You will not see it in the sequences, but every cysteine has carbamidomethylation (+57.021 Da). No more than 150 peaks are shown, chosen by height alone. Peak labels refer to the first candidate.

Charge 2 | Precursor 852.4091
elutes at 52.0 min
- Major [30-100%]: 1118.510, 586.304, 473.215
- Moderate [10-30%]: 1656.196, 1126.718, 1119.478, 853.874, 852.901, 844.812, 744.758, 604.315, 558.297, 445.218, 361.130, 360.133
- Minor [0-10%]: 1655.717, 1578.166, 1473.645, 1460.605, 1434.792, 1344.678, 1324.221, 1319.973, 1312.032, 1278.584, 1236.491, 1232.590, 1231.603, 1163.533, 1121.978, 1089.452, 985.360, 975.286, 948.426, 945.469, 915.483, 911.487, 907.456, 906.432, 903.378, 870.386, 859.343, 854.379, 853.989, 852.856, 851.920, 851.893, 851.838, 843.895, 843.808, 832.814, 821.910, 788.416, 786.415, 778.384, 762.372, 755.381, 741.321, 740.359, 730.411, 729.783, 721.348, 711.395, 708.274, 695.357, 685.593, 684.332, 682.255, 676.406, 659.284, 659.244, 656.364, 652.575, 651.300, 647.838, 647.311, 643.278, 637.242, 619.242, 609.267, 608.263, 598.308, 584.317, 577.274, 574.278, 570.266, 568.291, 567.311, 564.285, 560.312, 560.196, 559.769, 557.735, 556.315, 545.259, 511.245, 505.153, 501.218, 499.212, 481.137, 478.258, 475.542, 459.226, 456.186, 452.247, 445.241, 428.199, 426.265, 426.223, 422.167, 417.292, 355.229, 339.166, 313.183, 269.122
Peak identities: 360.133 b3, 445.218 a4, 456.186 b4-17, 473.215 b4, 559.769 y10^2+, 568.291 b5-18, 586.304 b5, 608.263 y5, 721.348 y6, 778.384 y7, 843.895 precursor-17^2+, 906.432 y8, 1118.510 y10, 1231.603 y11, 1344.678 y12
Putative peptide: ACQLIPDQGLTAECK
Match confidence: very strong
Modified residues: only the fixed ones | Molecular formula: C70H118N20O25S2 | Theoretical neutral mass: 1702.8018 Da | Precursor mass error: +1.1 ppm | Intensity explained: 33% | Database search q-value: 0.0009 | Protein match: Prosaposin (psap, A0A8C9ZNT5) | Location: 88-102 | Observed mass: 1702.804 Da

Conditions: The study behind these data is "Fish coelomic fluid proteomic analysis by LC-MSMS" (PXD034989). Enzyme: trypsin. What were the spectra measured on? timsTOF Pro.